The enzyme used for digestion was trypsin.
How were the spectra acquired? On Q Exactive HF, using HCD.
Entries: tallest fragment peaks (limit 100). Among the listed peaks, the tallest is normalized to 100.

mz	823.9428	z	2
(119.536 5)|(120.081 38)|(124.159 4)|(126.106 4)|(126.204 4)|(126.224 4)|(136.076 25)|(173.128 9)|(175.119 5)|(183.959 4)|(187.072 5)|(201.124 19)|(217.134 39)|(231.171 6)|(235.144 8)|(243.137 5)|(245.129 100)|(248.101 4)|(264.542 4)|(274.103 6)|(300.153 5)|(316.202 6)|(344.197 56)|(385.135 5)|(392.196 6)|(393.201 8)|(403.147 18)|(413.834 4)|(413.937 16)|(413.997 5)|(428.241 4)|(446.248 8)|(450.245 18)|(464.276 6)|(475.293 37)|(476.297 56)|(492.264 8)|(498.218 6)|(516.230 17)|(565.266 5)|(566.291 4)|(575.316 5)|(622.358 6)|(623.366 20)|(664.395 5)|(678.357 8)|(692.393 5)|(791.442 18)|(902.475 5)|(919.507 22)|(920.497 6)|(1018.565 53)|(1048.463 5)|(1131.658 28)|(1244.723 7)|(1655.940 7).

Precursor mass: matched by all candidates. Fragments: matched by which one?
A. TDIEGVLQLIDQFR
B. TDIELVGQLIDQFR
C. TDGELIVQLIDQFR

C, sequence TDGELIVQLIDQFR. Totals of matched b and y ions: 8 for A, 6 for B and 12 for C.

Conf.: 99%
Annotation: 120.081 (immonium F), 175.119 (y1), 274.103 (b3), 300.153 (internal GEL), 385.135 (b4-H2O), 403.147 (b4), 450.245 (y3), 498.218 (b5-H2O), 516.230 (b5), 565.266 (y4), 678.357 (y5), 791.442 (y6), 902.475 (y7-NH3), 919.507 (y7), 1018.565 (y8), 1131.658 (y9), 1244.723 (y10)